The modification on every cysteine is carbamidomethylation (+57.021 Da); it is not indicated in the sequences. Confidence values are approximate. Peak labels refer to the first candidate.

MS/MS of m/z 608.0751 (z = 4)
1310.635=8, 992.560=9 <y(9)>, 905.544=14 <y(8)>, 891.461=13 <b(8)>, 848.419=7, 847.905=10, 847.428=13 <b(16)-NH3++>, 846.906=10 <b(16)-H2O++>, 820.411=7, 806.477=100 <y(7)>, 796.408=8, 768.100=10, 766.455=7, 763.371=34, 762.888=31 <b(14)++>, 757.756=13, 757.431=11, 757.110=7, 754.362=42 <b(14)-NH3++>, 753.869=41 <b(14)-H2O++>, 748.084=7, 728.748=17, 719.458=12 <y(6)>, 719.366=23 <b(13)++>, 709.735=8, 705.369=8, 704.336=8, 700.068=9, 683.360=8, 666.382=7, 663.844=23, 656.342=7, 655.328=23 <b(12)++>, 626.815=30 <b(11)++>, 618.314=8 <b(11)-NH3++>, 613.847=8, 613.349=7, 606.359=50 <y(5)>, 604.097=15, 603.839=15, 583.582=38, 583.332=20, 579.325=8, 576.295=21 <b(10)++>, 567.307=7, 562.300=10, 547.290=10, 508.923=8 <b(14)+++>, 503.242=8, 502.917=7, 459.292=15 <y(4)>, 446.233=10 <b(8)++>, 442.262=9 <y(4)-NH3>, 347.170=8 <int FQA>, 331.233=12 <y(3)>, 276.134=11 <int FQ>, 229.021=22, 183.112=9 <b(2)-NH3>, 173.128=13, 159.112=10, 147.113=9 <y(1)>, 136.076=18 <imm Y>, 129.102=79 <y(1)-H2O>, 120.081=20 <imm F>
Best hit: KAVTGYRDPYTGQSVSLFQALK - 0.99
PTMs: none | Calculated mass: 2428.2751 Da | Mass error: -1.5 ppm | Residues the ladder does not order: K1-D8, P9-Y10, A20-L21

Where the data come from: The biological source of the sample is Homo sapiens. The sample: material: frontal cortex; clinical group: Alzheimer's disease. Protease used: Lys-N. Instrument: Orbitrap Eclipse, HCD.